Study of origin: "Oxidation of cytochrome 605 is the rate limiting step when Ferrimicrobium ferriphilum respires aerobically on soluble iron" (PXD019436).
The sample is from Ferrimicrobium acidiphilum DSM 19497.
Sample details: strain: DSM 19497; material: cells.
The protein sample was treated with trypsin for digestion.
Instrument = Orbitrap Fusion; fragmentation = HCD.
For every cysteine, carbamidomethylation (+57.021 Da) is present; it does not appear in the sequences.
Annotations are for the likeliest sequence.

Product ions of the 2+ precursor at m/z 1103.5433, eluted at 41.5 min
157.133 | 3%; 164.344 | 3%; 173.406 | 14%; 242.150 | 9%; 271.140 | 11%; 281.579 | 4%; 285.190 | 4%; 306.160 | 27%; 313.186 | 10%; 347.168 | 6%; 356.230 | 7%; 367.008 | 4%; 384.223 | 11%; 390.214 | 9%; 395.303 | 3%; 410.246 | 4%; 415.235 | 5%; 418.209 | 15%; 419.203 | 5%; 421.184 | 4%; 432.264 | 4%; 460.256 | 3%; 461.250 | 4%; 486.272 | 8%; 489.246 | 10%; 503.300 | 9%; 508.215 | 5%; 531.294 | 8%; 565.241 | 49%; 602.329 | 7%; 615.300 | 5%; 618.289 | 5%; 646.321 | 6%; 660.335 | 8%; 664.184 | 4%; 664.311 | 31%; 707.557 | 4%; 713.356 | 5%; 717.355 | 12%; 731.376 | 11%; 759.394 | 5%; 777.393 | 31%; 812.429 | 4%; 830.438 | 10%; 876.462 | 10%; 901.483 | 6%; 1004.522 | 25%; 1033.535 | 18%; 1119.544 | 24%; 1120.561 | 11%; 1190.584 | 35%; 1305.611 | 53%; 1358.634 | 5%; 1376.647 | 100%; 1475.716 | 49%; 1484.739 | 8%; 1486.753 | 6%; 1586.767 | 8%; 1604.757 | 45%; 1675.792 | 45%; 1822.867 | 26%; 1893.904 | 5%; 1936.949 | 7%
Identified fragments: 306.160 (y2); 421.184 (y3); 508.215 (y4); 565.241 (y5); 664.311 (y6); 777.393 (y7); 876.462 (y8); 1004.522 (y9); 1119.544 (y10); 1190.584 (y11); 1305.611 (y12); 1376.647 (y13); 1475.716 (y14); 1604.757 (y15); 1675.792 (y16); 1822.867 (y17); 1893.904 (y18); 242.150 (b3); 313.186 (b4); 384.223 (b5); 531.294 (b6); 602.329 (b7); 731.376 (b8); 830.438 (b9); 901.483 (b10); 1358.634 (y13-H2O); 713.356 (b8-H2O); 812.429 (b9-H2O); 157.133 (a2); 285.190 (a4); 356.230 (a5); 503.300 (a6)
Assignment: AIGAAFAEVADADQVIVGSDMR
Chance of being right: 0.99
PTMs: none | Molecular formula: C94H152N26O33S | Monoisotopic mass: 2205.0736 Da | Precursor error: -0.7 ppm | Bond coverage: 18 of 21 | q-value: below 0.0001 | Precursor neutral mass: 2205.072 Da | Residues whose order the peaks leave open: A1-G3, M21-R22